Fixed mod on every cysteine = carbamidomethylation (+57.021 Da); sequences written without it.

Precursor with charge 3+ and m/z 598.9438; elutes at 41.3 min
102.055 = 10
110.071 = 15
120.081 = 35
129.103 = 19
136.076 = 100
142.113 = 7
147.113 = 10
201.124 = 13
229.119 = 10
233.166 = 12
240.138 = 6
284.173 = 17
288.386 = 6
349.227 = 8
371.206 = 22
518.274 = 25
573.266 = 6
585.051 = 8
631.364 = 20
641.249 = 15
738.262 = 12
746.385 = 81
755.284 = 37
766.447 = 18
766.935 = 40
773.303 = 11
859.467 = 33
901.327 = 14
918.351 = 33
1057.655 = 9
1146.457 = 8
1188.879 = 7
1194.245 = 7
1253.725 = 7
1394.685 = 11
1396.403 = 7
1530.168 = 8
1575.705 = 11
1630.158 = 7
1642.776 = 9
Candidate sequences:
- [+42.0106]-KDDEENYLDLFSHK, probability 0.99
Intensity explained: 70% | Cleavages seen: 8 of 13 | Source protein: KH domain-containing, RNA-binding, signal transduction-associated protein 1 (KHDRBS1, Q07666) | Residues: 139-152 | Measured neutral mass: 1793.810 Da
Interpreted peaks: {"imm. Y": 136.076, "y6": 746.385, "b6-H2O": 755.284, "imm. F": 120.081, "b7-H2O": 918.351, "y7": 859.467, "y4": 518.274, "y3": 371.206, "y5": 631.364, "y1-H2O": 129.103, "y2": 284.173, "b5-H2O": 641.249, "imm. H": 110.071, "internal LD-CO": 201.124, "b6": 773.303, "imm. E": 102.055, "internal LD": 229.119, "y1": 147.113, "b9-H2O": 1146.457}

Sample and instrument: The analysed material came from Homo sapiens. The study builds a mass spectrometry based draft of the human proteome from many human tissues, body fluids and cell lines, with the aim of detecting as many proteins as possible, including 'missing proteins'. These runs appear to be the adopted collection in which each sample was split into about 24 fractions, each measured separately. Cleavage enzyme: trypsin. Method used for fragmentation: HCD.